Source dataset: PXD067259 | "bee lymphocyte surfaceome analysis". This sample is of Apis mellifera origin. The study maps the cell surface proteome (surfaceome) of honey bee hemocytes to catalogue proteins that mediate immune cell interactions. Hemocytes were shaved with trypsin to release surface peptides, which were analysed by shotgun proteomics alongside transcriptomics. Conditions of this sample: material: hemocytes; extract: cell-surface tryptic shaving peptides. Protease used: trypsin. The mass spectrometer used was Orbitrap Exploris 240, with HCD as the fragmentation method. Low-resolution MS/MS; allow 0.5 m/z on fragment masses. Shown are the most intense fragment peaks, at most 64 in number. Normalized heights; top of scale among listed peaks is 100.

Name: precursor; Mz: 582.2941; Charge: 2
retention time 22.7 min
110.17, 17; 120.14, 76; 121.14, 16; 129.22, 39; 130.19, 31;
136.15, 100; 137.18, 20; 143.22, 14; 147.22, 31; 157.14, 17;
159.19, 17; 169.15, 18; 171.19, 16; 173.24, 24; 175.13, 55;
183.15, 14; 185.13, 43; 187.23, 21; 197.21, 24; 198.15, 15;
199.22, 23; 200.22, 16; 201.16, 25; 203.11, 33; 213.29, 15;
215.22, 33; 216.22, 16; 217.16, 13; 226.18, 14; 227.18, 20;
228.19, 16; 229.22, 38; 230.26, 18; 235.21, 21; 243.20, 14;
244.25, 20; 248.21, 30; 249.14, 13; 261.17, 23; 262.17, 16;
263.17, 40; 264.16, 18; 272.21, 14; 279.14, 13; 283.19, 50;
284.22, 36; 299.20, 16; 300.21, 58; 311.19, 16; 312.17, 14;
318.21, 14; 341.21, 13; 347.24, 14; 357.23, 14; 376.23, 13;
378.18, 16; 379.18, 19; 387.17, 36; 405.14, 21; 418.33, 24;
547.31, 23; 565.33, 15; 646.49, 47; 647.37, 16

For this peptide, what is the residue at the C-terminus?
It is lysine (K).

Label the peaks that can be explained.
y(1) +K = 147.22 | y(2) +T = 248.21 | y(3) +V = 347.24 | y(4) +A = 418.33 | y(5) +E = 547.31 | y(6) +V = 646.49 | b(2) +DS = 203.11 | b(3) +D = 318.21 | b(4) +S = 405.14 | y(1)-18 = 129.22 | b(2)-18 = 185.13 | b(3)-18 = 300.21 | b(4)-18 = 387.17 | a(2) = 175.13 | y(6) isotope = 647.37

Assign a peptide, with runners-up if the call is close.
DSDSIVEAVTK
Conf.: firm
Other contenders: none close

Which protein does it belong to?
NADH dehydrogenase [ubiquinone] flavoprotein 2, mitochondrial (409793, A0A7M7R5R1), residues 137 to 147.

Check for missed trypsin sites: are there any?
Missed cleavages: none.

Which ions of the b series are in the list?
b2, b3 and b4.